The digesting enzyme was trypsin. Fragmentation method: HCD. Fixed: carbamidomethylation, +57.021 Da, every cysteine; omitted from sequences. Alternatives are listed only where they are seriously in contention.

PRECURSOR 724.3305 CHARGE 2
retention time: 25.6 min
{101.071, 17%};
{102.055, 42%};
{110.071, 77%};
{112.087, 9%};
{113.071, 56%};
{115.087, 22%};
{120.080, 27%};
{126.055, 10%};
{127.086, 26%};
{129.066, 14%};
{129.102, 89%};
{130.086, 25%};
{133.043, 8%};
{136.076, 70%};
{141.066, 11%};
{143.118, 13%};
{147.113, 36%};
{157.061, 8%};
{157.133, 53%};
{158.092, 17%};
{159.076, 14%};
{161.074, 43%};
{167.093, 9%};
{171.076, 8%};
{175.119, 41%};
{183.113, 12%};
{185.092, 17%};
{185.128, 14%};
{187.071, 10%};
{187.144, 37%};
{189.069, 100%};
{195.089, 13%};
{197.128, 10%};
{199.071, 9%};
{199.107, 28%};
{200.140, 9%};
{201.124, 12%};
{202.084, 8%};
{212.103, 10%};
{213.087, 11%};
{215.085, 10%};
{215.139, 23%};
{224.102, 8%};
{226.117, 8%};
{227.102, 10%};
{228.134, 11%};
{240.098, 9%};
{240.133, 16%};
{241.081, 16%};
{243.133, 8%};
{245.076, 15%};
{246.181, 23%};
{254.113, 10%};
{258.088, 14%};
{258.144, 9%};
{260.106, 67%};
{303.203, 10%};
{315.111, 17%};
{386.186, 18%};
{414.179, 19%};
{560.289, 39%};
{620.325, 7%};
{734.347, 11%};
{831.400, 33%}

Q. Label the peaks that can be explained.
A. y(1) (147.113) | y(2) (246.181) | y(3) (303.203) | y(5) (560.289) | y(7) (734.347) | y(8) (831.400) | b(2) (189.069) | b(3) (260.106) | y(1)-H2O (129.102) | y(1)-NH3 (130.086) | a(2) (161.074) | internal-PCG (315.111) | internal-PCGV (414.179) | imm(E) (102.055) | imm(C(cam)) (133.043)

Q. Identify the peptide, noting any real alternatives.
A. GMAIEDPSSPCGVK
Conf.: 0.99

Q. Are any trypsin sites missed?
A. None present.

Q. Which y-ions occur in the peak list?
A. y1, y2, y3, y5, y7 and y8.

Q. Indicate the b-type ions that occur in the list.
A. b2 and b3.

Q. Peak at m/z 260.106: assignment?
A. At m/z 260.106: b(3), corresponding to the first 3 residues (GMA), charge 1+.